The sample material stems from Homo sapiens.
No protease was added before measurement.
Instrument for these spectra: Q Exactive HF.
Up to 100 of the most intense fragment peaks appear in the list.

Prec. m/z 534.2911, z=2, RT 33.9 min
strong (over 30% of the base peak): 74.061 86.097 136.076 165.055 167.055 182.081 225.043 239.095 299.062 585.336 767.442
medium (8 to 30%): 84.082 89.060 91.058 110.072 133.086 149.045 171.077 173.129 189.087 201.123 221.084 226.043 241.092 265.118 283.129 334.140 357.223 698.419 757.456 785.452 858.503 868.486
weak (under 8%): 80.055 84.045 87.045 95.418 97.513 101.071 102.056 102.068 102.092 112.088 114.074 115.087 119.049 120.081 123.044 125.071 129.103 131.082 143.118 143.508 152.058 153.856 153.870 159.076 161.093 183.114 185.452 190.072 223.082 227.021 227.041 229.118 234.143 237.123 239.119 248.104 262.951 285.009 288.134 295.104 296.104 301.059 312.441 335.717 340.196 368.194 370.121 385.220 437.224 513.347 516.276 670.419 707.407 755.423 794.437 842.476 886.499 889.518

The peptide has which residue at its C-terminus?
Tyrosine, symbol Y.

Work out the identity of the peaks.
immonium T 74.061
immonium L/I 86.097
immonium R-NH3 112.088
immonium Y 136.076
a2 173.129
y1 182.081
b2-H2O 183.114
b2 201.123
y2-H2O 265.118
y2 283.129
b3-NH3 340.196
b3 357.223
int(RID) 385.220
b5 585.336
b6 698.419
a7 757.456
b7-H2O 767.442
b7 785.452
a8 858.503
b8-H2O 868.486
b8 886.499

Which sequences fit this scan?
SLRIDLSTY
Probability: 99%
Competing matches: none in contention

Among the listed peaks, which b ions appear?
b2, b3, b5, b6, b7 and b8.

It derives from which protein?
Protein unc-13 homolog B (UNC13B, O14795), residues 867 to 875.

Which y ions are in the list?
y1 and y2.

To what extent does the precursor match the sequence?
The m/z calculates to 534.2902, so the error is +1.7 ppm.